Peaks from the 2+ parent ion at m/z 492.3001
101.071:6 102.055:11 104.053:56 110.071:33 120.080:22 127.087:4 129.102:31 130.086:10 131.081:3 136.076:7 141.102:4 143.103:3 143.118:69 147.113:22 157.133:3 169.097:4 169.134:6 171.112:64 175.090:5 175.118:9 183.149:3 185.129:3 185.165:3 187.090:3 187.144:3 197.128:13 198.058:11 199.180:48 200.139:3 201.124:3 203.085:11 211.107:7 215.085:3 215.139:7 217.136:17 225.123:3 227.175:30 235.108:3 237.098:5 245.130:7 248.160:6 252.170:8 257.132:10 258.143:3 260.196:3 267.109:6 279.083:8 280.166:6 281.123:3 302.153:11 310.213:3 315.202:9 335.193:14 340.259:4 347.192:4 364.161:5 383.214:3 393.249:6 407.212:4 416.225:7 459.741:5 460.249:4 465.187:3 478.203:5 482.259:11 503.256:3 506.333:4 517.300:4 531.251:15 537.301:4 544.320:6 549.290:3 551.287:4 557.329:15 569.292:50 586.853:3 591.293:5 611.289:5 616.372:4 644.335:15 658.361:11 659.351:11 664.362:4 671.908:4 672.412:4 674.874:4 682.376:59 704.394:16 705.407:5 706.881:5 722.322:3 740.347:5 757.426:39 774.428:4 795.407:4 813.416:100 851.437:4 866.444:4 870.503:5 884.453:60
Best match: ILIIN[+0.9840]GSPR
Reliability: 0.60
Alternative assignments: LIVNGQAIR - 0.20
Measured neutral mass: 982.586 Da
Matched peaks (best match):
  199.180 a2
  757.426 y7
  227.175 b2
  644.335 y6
  531.251 y5
  175.118 y1
  416.225 y4
  870.503 y8
  340.259 b3

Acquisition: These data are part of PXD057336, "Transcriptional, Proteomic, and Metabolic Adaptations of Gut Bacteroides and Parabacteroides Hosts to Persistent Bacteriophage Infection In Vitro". Protease: trypsin. Instrument: Orbitrap Exploris 480; fragmentation: HCD.